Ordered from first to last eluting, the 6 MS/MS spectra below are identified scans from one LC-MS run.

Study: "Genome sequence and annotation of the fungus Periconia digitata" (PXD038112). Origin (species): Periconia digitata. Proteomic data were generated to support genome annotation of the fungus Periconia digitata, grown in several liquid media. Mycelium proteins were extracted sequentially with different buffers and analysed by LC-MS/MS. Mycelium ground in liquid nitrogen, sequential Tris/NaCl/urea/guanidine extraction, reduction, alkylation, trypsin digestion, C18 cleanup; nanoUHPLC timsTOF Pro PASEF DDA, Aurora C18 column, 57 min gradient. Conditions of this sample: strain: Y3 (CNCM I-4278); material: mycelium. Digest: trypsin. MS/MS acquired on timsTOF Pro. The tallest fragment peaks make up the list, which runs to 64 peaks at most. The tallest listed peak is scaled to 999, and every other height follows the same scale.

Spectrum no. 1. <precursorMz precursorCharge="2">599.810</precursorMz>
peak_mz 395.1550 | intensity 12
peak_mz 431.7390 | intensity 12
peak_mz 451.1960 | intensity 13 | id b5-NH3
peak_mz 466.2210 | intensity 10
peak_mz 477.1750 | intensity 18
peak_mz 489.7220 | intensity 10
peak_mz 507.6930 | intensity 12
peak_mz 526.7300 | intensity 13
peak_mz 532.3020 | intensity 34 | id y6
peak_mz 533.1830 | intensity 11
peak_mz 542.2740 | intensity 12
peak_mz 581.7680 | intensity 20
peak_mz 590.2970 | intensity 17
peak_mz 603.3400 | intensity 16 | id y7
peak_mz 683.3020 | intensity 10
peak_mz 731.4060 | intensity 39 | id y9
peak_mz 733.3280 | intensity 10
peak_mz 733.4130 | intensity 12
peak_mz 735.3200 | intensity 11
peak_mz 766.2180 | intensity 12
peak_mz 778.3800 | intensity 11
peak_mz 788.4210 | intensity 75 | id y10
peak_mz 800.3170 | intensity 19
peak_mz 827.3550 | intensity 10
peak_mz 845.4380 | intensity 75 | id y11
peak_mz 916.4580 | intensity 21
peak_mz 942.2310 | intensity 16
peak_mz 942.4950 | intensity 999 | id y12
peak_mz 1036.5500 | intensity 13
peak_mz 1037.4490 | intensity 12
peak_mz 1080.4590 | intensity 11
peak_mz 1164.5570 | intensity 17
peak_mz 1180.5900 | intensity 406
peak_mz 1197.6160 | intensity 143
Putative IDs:
1. QQPGGGAATGGGLK (strong, 90%)
Formula: C49H83N17O18 | Share of listed intensity explained: 59% | Bond coverage: 6 of 13 | Species: Periconia digitata | Precursor neutral mass: 1197.605 Da | Residues whose order the peaks leave open: G6-A7, T9-K14

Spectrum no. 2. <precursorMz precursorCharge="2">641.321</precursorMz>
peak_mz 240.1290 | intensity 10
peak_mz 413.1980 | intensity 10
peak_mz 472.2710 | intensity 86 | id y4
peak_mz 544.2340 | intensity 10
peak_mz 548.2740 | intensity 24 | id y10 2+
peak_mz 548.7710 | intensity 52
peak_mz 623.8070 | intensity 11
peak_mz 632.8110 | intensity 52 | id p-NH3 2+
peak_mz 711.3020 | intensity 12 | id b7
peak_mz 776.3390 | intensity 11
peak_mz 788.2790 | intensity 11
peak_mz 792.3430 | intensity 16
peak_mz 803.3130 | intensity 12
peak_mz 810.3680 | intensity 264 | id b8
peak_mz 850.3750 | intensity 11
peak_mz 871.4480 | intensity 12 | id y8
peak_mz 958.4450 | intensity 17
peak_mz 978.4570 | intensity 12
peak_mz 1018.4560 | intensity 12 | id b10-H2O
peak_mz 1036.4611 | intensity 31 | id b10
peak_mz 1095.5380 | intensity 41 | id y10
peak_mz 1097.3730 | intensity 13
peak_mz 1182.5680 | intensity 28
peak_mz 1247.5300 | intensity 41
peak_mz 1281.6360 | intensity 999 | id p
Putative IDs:
1. SVSHNEGVPEKV (strong, 90%)
Formula: C54H88N16O20 | Share of listed intensity explained: 85% | Bond coverage: 5 of 11 | Species: Periconia digitata | Precursor neutral mass: 1280.627 Da | Residues whose order the peaks leave open: S1-V2, S3-H4, N5-G7, P9-E10, K11-V12

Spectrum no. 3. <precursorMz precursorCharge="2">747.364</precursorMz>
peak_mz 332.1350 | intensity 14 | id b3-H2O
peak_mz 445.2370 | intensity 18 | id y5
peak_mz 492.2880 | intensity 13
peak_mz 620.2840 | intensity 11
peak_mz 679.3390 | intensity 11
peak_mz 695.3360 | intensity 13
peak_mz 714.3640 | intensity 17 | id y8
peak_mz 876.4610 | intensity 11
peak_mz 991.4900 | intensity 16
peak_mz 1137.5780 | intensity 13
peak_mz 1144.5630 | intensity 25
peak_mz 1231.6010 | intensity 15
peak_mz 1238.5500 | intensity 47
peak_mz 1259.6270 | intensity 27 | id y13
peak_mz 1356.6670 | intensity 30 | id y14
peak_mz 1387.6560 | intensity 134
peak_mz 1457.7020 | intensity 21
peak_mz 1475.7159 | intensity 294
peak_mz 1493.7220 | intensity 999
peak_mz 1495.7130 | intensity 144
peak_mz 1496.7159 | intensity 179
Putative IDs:
1. HPDPYVAPTAPGGSK (strong, 90%)
Formula: C67H100N18O21 | Share of listed intensity explained: 5% | Bond coverage: 4 of 14 | Species: Periconia digitata | Precursor neutral mass: 1492.713 Da | Residues whose order the peaks leave open: D3-A7, P8-A10, P11-K15

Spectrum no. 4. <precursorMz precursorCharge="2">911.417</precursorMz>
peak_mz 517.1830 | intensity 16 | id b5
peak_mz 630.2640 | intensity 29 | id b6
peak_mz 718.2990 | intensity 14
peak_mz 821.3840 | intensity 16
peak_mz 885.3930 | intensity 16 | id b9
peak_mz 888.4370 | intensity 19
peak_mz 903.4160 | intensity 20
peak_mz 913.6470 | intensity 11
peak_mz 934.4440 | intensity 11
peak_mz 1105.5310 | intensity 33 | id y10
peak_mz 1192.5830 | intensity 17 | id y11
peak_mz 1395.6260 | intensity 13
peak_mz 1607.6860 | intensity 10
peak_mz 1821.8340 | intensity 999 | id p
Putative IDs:
1. (ac)-SNSDALSPAPHMQAPEK (strong, 90%)
Formula: C76H120N22O28S | Share of listed intensity explained: 91% | Bond coverage: 4 of 16 | Species: Periconia digitata | Precursor neutral mass: 1820.819 Da | Residues whose order the peaks leave open: S1-A5, P8-A9, P10-K17

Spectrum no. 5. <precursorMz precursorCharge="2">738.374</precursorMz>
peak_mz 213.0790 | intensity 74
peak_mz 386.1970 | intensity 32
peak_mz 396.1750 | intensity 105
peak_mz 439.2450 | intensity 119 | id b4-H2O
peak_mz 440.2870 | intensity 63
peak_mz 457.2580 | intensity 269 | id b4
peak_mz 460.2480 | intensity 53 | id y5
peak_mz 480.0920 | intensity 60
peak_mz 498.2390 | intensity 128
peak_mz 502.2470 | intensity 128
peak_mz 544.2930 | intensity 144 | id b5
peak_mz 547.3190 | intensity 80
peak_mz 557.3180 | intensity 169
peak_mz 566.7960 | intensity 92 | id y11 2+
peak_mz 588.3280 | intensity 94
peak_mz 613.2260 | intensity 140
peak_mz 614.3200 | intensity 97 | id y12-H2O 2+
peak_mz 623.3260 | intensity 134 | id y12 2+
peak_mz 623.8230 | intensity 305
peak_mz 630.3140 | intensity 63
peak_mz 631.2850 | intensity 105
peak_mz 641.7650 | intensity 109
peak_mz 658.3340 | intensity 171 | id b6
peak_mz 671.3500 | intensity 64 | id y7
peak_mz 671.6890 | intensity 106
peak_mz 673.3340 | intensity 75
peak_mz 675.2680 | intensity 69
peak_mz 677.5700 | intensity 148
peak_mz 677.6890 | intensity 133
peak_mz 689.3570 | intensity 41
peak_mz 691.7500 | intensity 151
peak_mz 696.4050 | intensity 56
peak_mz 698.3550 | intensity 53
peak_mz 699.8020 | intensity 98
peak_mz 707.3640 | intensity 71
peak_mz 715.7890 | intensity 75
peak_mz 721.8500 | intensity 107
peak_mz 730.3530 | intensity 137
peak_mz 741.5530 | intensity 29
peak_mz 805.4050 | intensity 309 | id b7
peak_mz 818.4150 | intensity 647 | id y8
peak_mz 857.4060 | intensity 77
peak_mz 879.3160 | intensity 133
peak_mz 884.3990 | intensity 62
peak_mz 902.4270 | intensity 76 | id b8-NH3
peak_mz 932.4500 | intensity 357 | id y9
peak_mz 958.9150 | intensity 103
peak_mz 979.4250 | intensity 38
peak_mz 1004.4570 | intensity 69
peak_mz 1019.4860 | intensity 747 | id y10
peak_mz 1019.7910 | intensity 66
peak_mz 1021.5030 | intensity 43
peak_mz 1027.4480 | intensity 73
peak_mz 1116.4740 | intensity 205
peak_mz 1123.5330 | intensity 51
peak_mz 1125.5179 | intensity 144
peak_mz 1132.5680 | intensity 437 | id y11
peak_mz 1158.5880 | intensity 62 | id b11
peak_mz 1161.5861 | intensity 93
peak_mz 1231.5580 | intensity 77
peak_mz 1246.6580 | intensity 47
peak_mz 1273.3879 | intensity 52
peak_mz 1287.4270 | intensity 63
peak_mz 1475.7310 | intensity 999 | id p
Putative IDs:
1. TELLSNFNPAAGNK (very strong, 99%)
Formula: C64H102N18O22 | Share of listed intensity explained: 52% | Bond coverage: 8 of 13 | Species: Periconia digitata | Precursor neutral mass: 1474.733 Da | Residues whose order the peaks leave open: T1-E2, N8-P9, G12-K14

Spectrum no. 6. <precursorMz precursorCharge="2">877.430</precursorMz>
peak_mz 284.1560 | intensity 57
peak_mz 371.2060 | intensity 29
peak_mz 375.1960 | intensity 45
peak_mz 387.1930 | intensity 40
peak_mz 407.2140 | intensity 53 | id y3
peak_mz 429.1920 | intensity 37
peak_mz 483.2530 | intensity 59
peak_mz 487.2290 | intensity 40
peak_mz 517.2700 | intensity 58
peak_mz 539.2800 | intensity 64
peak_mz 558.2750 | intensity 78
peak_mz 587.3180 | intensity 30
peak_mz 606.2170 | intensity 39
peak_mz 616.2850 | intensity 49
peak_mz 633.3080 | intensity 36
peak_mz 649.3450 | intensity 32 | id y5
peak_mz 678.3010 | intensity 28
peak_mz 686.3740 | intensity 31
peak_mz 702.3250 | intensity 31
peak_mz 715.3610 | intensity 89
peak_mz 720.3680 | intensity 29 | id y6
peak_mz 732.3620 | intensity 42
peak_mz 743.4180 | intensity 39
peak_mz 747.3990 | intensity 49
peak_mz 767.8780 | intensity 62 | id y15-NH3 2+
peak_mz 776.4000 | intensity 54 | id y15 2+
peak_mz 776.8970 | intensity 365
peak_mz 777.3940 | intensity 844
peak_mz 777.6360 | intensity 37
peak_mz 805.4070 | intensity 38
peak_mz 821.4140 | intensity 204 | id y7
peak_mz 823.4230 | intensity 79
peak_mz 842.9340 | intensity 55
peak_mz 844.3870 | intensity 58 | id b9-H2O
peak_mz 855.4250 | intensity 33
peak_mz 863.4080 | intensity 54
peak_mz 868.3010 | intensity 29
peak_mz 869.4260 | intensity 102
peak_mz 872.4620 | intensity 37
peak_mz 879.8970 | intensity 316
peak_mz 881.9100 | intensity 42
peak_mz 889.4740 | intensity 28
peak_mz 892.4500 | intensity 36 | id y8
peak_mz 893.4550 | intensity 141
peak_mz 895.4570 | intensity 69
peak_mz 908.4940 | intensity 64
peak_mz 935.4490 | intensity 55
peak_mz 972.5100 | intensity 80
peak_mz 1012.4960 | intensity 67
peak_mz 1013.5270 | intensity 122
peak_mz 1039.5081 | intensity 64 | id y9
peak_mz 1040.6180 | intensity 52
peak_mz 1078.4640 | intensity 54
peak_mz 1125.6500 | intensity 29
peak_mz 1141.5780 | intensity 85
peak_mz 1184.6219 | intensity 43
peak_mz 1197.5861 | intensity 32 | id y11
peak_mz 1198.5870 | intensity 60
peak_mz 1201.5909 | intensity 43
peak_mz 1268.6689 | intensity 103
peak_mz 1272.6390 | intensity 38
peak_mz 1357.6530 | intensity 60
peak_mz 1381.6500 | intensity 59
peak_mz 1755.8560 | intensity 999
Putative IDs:
1. AMPVSAGTFATAEITMR (strong, 90%)
Formula: C75H124N20O24S2 | Share of listed intensity explained: 11% | Bond coverage: 8 of 16 | Species: Periconia digitata | Precursor neutral mass: 1752.845 Da | Residues whose order the peaks leave open: A1-M2, P3-A6, G7-T8, E13-I14, T15-R17